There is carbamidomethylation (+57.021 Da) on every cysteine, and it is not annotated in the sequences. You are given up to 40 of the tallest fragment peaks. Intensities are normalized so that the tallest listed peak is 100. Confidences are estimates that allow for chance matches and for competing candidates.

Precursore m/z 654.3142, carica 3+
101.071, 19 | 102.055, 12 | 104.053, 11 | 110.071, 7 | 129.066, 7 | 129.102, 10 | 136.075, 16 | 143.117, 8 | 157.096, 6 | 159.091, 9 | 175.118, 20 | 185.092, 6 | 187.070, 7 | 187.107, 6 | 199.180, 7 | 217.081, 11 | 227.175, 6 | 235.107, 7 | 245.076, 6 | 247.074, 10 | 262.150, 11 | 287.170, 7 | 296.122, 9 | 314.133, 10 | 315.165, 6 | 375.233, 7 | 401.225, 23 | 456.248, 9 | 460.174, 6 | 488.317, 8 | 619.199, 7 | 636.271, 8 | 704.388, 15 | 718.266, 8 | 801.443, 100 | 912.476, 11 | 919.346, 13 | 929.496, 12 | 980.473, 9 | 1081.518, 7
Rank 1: MDEGADVSGGIQPSELISR
Posterior probability: 99%
Close rivals: none found
Modified residues: none
Molecular formula: C80H133N23O32S
Calculated mass: 1959.9208 Da
Precursor mass error: +0.0 ppm
Intensity explained: 80%
Cleavages seen: 11 of 18
Neutral mass: 1959.921 Da
Annotation:
175.12	y1
262.15	y2
375.23	y3
488.32	y4
704.39	y6
801.44	y7
401.23	y7(2+)
929.50	y8
247.07	b2
619.20	b6
718.27	b7
919.35	b10
912.48	y8-17
456.25	y8-18(2+)
129.07	int. GA
157.10	int. PS-28
185.09	int. PS
187.07	int. EG
187.11	int. VS
199.18	int. LI-28
217.08	int. SE
227.18	int. LI
245.08	int. DE
296.12	int. PSE-18
314.13	int. PSE
315.17	int. SGGI
101.07	imm(Q)
102.06	imm(E)
104.05	imm(M)

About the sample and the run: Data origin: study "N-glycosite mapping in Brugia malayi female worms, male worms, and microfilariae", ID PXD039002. Material from Brugia malayi was analysed. Conditions of this sample: material: whole worms; time: adult male; treatment: PNGase F deglycosylation in 18O water; extract: total tryptic peptides (no enrichment). Digest: trypsin. The mass spectrometer was Q Exactive.